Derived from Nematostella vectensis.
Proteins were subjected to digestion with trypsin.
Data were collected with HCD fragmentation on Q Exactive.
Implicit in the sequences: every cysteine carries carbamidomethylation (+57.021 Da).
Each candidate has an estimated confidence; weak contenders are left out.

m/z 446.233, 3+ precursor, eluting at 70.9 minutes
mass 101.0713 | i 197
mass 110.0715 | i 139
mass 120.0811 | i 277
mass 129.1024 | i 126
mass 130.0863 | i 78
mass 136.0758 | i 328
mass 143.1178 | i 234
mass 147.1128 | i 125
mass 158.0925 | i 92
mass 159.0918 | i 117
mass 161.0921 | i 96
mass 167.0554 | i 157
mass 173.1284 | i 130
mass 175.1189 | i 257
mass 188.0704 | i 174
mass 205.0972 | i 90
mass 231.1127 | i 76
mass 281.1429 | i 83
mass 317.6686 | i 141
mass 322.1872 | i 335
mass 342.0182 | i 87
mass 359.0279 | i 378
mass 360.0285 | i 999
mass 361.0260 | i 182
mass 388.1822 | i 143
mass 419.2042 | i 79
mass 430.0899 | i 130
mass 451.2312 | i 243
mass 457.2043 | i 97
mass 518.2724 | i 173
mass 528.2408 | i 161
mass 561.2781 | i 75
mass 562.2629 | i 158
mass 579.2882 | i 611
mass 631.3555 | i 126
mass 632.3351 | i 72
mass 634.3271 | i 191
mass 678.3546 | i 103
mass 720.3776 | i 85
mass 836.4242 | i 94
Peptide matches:
* TSQAISAVQEFR: very strong
Mods: none
Chemical formula: C57H93N17O20
Calculated mass: 1335.6783 Da
From protein: Adenylyl cyclase-associated protein (NEMVEDRAFT_v1g161560, A7RQH5)
Organism: Nematostella vectensis
Order not shown by the fragments: T1-A4, S6-A7
Peaks accounted for: y1 at 175.1189; y2 at 322.1872; y3 at 451.2312; y4 at 579.2882; y5 at 678.3546; y7 at 836.4242; b4 at 388.1822; y1-NH3 at 158.0925; y4-H2O at 561.2781; y4-NH3 at 562.2629; y4-H2O++ at 281.1429; a2 at 161.0921; Imm-Q at 101.0713; Imm-F at 120.0811